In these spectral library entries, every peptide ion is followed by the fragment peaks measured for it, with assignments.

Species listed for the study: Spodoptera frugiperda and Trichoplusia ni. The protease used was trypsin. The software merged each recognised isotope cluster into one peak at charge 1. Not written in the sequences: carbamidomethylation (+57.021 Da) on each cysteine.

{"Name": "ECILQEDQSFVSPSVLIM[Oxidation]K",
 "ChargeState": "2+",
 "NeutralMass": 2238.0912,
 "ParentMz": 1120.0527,
 "msms": [[120.081, 8, "immonium F"], [129.066, 12], [129.102, 12, "y1-H2O"], [136.076, 8], [147.077, 10], [147.113, 11, "y1"], [175.119, 9], [180.102, 8], [185.092, 7, "SP internal"], [199.071, 10], [199.181, 9, "IL-CO internal"], [227.175, 9, "IL internal"], [230.150, 13, "y2-CH4SO"], [242.150, 21, "LQ internal"], [244.071, 6], [244.096, 6], [246.127, 6, "CI-CO internal"], [258.109, 17, "QE internal"], [266.150, 16, "VSP-H2O internal"], [272.070, 46, "b2-H2O"], [274.121, 9, "CI internal"], [284.160, 13, "VSP internal"], [288.135, 9], [290.080, 100, "b2"], [294.147, 77, "y2"], [312.155, 42], [324.189, 8], [343.235, 12, "y3-CH4SO"], [355.124, 9, "QED-H2O internal"], [357.159, 32], [371.193, 13, "LQE internal"], [373.135, 12, "QED internal"], [385.153, 80, "b3-H2O"], [397.244, 21, "PSVL internal"], [401.185, 7], [403.164, 66, "b3"], [407.232, 32, "y3"], [456.321, 30, "y4-CH4SO"], [466.267, 7], [484.171, 6], [484.276, 19, "ILQE internal"], [486.219, 8, "LQED internal"], [498.237, 21, "b4-H2O"], [510.330, 10, "PSVLI internal"], [516.251, 13, "b4"], [520.316, 36, "y4"], [553.190, 6], [571.206, 6], [597.360, 12], [619.384, 7, "y5"], [739.473, 44, "y7-CH4SO"], [755.338, 10, "b6-H2O"], [803.470, 49, "y7"], [826.501, 47, "y8-CH4SO"], [890.502, 46, "y8"], [925.576, 12, "y9-CH4SO"], [989.570, 16, "y9"], [1072.639, 12, "y10-CH4SO"], [1102.550, 7], [1136.642, 12, "y10"], [1159.679, 12, "y11-CH4SO"], [1223.666, 13, "y11"], [1475.805, 8], [1532.808, 6]]}
Certainty: very strong, 99%

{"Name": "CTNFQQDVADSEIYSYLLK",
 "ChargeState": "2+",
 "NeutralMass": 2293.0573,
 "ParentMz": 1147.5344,
 "msms": [[120.081, 43, "immonium F"], [129.103, 27, "y1-H2O"], [130.087, 18, "y1-NH3"], [133.043, 46, "a1"], [136.076, 50, "immonium Y"], [147.113, 38, "y1"], [149.075, 9], [171.077, 18], [175.119, 25], [189.070, 10], [216.098, 14, "TN internal"], [234.091, 23, "a2"], [234.124, 20, "NF-CO internal"], [244.074, 31, "b2-H2O"], [244.165, 16], [251.103, 14, "YS internal"], [260.106, 20], [260.197, 34, "y2"], [262.086, 86, "b2"], [262.118, 17, "NF internal"], [276.135, 20, "FQ internal"], [277.155, 11, "IY internal"], [330.167, 9, "SEI internal"], [332.103, 11], [336.118, 14], [347.134, 14], [355.125, 22], [358.118, 47, "b3-H2O"], [359.107, 12, "b3-NH3"], [364.189, 18, "IYS internal"], [372.150, 18, "QQD internal"], [373.281, 30, "y3"], [376.128, 100, "b3"], [390.178, 14, "NFQ internal"], [404.198, 22], [414.166, 10, "YSY internal"], [454.192, 15], [478.175, 13], [495.203, 34, "a4"], [502.199, 9], [506.170, 14, "b4-NH3"], [523.197, 60, "b4"], [527.254, 11, "IYSY internal"], [536.345, 29, "y4"], [540.222, 12], [617.228, 9], [623.381, 43, "y5"], [633.247, 9, "b5-H2O"], [634.226, 22, "b5-NH3"], [651.255, 18, "b5"], [688.296, 11], [730.320, 10], [732.442, 14], [786.441, 34, "y6"], [787.455, 12], [894.348, 11, "b7"], [899.526, 19, "y7"], [1115.604, 31, "y9"], [1182.577, 18], [1230.624, 14, "y10"], [1301.664, 62, "y11"], [1400.741, 22, "y12"], [1515.761, 28, "y13"], [1644.833, 9]]}
Certainty: very strong, 99%

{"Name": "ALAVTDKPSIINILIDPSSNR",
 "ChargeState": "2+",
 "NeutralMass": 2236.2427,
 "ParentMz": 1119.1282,
 "msms": [[129.102, 20], [136.076, 1], [143.118, 4, "AV-CO internal"], [157.133, 4, "a2"], [171.113, 3, "AV internal"], [175.119, 4, "y1"], [185.128, 14, "b2"], [201.123, 3, "VT internal"], [211.144, 2], [226.118, 4], [244.129, 5, "DK internal"], [254.150, 2, "AVT-H2O internal"], [256.165, 33, "b3"], [272.161, 3, "AVT internal"], [298.139, 1, "VTD-H2O internal"], [298.176, 2, "PSI internal"], [312.190, 2], [316.151, 2, "VTD internal"], [327.167, 4, "TDK-H2O internal"], [327.239, 6, "a4"], [339.202, 2], [345.176, 7, "TDK internal"], [355.233, 6, "b4"], [357.213, 2], [369.177, 1], [387.187, 3, "AVTD internal"], [411.259, 3, "PSII internal"], [438.270, 1, "b5-H2O"], [454.228, 1], [456.283, 4, "b5"], [542.269, 2, "y5-H2O"], [543.252, 3, "y5-NH3"], [553.301, 1, "b6-H2O"], [560.278, 100, "y5"], [571.309, 2, "b6"], [638.383, 2, "PSIINI internal"], [658.280, 1, "y6-NH3"], [675.304, 6, "y6"], [699.403, 1, "b7"], [788.385, 3, "y7"], [833.973, 3, "y15(2+)"], [901.473, 7, "y8"], [979.580, 1], [1014.555, 1, "y9"], [1110.631, 2], [1128.604, 6, "y10"], [1241.684, 8, "y11"], [1441.794, 1, "y13"], [1520.835, 2, "y14-H2O"], [1538.853, 54, "y14"], [1666.945, 5, "y15"], [1677.994, 3], [1678.974, 3], [1782.017, 2], [1782.972, 2], [1883.012, 2, "y17"], [2237.254, 12, "prec"]]}
Certainty: very strong, 99%

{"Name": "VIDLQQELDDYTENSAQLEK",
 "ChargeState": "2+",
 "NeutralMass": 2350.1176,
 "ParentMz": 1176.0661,
 "msms": [[129.066, 4], [129.102, 8, "y1-H2O"], [130.086, 6, "y1-NH3"], [136.076, 6, "immonium Y"], [147.113, 13, "y1"], [175.119, 4], [185.165, 35, "a2"], [197.128, 4], [200.103, 4, "AQ internal"], [201.123, 23, "ID-CO internal"], [213.160, 26, "b2"], [225.123, 4], [228.134, 4], [229.118, 27, "ID internal"], [239.114, 4], [240.098, 12, "QE-H2O internal"], [240.134, 4], [242.150, 14, "LQ internal"], [246.144, 4], [257.124, 12, "QQ internal"], [258.108, 8, "QE internal"], [258.145, 13, "y2-H2O"], [276.156, 10, "y2"], [328.186, 100, "b3"], [339.165, 4], [342.201, 5, "IDL internal"], [344.143, 5, "LDD internal"], [353.182, 4, "QEL-H2O internal"], [357.177, 21, "DLQ internal"], [369.140, 14], [370.207, 4, "LQQ internal"], [371.192, 7, "QEL internal"], [386.168, 5, "QQE internal"], [389.240, 17, "y3"], [413.276, 12, "a4"], [439.218, 4], [441.271, 13, "b4"], [456.246, 10], [468.209, 4], [470.261, 7, "IDLQ internal"], [482.221, 5], [485.240, 5], [500.273, 10, "y4-NH3"], [517.299, 15, "y4"], [569.332, 8, "b5"], [588.336, 14, "y5"], [597.251, 4], [614.280, 9], [675.368, 16, "y6"], [727.362, 4], [789.411, 19, "y7"], [826.429, 6, "b7"], [918.453, 14, "y8"], [1001.477, 5], [1019.500, 25, "y9"], [1182.565, 17, "y10"], [1297.593, 16, "y11"], [1302.641, 6], [1394.598, 6, "y12-H2O"], [1412.618, 26, "y12"], [1525.694, 19, "y13"], [1654.743, 11, "y14"], [1765.774, 10, "y15-NH3"], [1893.853, 5]]}
Certainty: very strong, 99%

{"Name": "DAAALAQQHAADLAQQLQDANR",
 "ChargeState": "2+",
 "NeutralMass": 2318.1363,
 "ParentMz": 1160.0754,
 "msms": [[110.072, 15, "immonium H"], [138.055, 7], [175.119, 27, "y1"], [185.129, 8, "AL internal"], [187.071, 19, "b2"], [200.103, 8, "AQ internal"], [209.104, 6, "HA internal"], [214.119, 7, "AAA internal"], [256.165, 7, "AAL internal"], [257.124, 8, "QQ internal"], [258.109, 76, "b3"], [289.162, 10, "y2"], [300.153, 13, "ADL internal"], [311.135, 8, "b4-H2O"], [327.203, 7, "AAAL internal"], [329.145, 100, "b4"], [360.199, 75, "y3"], [371.192, 12, "AADL internal"], [397.210, 8], [400.183, 12], [414.235, 11, "a5"], [424.219, 10, "b5-H2O"], [442.230, 47, "b5"], [465.221, 7, "AQQH internal"], [475.226, 22, "y4"], [513.267, 34, "b6"], [603.284, 22, "y5"], [641.327, 11, "b7"], [716.369, 22, "y6"], [769.384, 11, "b8"], [835.403, 9], [844.427, 21, "y7"], [862.452, 12], [878.446, 11, "a9"], [906.442, 28, "b9"], [949.487, 8, "a10"], [955.462, 8, "y8-NH3"], [972.484, 26, "y8"], [977.480, 27, "b10"], [1043.522, 37, "y9"], [1048.517, 14, "b11"], [1156.605, 73, "y10"], [1163.543, 24, "b12"], [1271.635, 36, "y11"], [1276.630, 11, "b13"], [1342.670, 69, "y12"], [1347.663, 9, "b14"], [1396.686, 8, "y13-NH3"], [1413.708, 87, "y13"], [1533.741, 8, "y14-NH3"], [1550.767, 92, "y14"], [1660.816, 10, "y15-H2O"], [1661.805, 17, "y15-NH3"], [1678.832, 9, "y15"], [1789.863, 27, "y16-NH3"], [1806.881, 11, "y16"], [1860.905, 6, "y17-NH3"], [1877.921, 16, "y17"], [1877.935, 14], [1991.013, 12, "y18"], [2062.031, 12, "y19"], [2204.111, 8, "y21"], [2302.122, 29], [2319.147, 92, "prec"]]}
Certainty: very strong, 99%

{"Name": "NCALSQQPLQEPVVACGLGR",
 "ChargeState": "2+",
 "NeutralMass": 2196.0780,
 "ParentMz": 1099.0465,
 "msms": [[132.077, 6], [175.119, 5, "y1"], [216.098, 5, "SQ internal"], [227.114, 3], [232.075, 3, "CA internal"], [232.140, 7, "y2"], [237.099, 2], [238.082, 3], [240.098, 2, "QE-H2O internal"], [247.086, 2, "a2"], [255.109, 7], [257.125, 3, "QQ internal"], [258.055, 4, "b2-NH3"], [258.108, 2, "QE internal"], [275.081, 49, "b2"], [318.123, 2, "a3"], [329.091, 6, "b3-NH3"], [339.203, 6, "QPL internal"], [344.156, 4, "SQQ internal"], [345.159, 4, "CAL internal"], [346.118, 65, "b3"], [402.246, 7, "y4"], [431.208, 2, "a4"], [442.176, 3, "b4-NH3"], [450.236, 2], [452.188, 2], [457.242, 2, "LSQQ internal"], [459.202, 17, "b4"], [468.247, 5, "PLQE internal"], [528.210, 5], [543.194, 2], [546.235, 5, "b5"], [562.276, 10, "y5"], [633.313, 19, "y6"], [639.253, 2], [656.286, 2, "b6-H2O"], [657.270, 2, "b6-NH3"], [664.363, 2, "PLQEPV internal"], [674.293, 3, "b6"], [691.320, 2], [732.382, 10, "y7"], [768.302, 2], [784.342, 2, "b7-H2O"], [785.327, 3, "b7-NH3"], [802.350, 5, "b7"], [911.481, 2, "y9-NH3"], [928.503, 51, "y9"], [961.458, 3], [1039.535, 3, "y10-H2O"], [1057.545, 19, "y10"], [1124.520, 2], [1168.582, 5, "y11-NH3"], [1185.605, 10, "y11"], [1271.590, 4], [1298.688, 5, "y12"], [1378.718, 5, "y13-NH3"], [1395.742, 100, "y13"], [1505.788, 5, "y14-H2O"], [1506.777, 11, "y14-NH3"], [1523.798, 11, "y14"], [1634.831, 4, "y15-NH3"], [1651.862, 3, "y15"], [1738.891, 16, "y16"], [2135.956, 2]]}
Certainty: very strong, 99%